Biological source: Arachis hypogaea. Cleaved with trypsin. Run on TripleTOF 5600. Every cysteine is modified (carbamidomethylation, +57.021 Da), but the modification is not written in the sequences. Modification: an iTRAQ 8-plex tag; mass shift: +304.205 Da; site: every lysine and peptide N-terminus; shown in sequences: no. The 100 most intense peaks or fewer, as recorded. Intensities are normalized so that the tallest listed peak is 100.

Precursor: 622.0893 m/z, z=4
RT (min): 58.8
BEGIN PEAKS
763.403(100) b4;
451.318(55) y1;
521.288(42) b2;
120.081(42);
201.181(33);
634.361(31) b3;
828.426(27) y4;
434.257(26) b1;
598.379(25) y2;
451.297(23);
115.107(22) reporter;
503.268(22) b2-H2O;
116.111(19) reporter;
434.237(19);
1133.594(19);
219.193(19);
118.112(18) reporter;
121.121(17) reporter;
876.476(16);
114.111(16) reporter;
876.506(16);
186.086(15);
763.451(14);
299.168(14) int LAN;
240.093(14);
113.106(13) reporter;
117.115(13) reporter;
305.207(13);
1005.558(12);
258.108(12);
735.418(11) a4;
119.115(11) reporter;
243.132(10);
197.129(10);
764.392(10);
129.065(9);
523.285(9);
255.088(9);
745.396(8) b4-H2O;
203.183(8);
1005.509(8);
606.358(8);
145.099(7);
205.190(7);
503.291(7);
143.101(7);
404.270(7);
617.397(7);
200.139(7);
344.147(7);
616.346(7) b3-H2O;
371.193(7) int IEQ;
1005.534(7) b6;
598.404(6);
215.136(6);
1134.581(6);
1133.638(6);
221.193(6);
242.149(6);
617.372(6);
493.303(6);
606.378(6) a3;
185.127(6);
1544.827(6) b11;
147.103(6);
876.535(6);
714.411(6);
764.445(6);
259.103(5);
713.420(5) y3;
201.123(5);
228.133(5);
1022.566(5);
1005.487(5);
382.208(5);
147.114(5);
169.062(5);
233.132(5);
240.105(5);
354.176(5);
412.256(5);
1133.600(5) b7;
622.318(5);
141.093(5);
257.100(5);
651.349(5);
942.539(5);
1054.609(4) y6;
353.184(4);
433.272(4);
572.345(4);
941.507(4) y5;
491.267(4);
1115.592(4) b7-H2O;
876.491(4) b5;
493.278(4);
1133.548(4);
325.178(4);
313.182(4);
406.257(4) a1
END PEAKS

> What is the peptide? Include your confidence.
{"ESLEIEQLANILDDFK": 0.99}